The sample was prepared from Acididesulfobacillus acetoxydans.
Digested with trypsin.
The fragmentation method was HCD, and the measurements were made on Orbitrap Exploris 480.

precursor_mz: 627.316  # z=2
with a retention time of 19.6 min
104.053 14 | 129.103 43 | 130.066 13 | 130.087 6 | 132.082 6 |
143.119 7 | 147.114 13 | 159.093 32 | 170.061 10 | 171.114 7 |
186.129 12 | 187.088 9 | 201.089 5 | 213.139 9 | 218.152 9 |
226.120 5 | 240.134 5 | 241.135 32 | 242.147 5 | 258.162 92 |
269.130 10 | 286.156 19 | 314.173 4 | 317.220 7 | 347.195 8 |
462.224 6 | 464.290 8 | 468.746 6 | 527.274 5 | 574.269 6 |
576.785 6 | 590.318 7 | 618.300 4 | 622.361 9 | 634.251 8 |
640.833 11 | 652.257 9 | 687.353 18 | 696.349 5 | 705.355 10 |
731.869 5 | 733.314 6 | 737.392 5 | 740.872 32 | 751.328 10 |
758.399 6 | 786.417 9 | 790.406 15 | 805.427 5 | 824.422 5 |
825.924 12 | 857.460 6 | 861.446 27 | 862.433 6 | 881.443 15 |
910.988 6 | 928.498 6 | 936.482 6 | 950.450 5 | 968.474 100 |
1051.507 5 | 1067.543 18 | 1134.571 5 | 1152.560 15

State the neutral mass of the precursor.
1252.617 Da, which is the difference m/z − 1.00728 multiplied by 2.

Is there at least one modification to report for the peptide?
No, nothing to report.

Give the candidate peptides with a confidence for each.
WVSGSDSAFVAK, 99%

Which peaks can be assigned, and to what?
129.103 [y1-H2O]; 130.087 [y1-NH3]; 143.119 [internal-VA-CO]; 147.114 [y1]; 159.093 [W immonium]; 171.114 [internal-VA]; 218.152 [y2]; 258.162 [a2]; 286.156 [b2]; 317.220 [y3]; 464.290 [y4]; 622.361 [y6]; 737.392 [y7]; 824.422 [y8]; 881.443 [y9]; 968.474 [y10]; 1067.543 [y11]

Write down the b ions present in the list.
b2.

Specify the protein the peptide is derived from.
Peptidase S11 D-alanyl-D-alanine carboxypeptidase 1 (DEACI_0303, A0A8S0X190), residues 174 to 185.

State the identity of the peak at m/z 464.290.
At m/z 464.290 the ion is y4, which denotes the last 4 residues (FVAK), charge 1+.

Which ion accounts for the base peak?
Ion y10 is the peak at m/z 968.474: the last 10 residues (SGSDSAFVAK), charge 1+.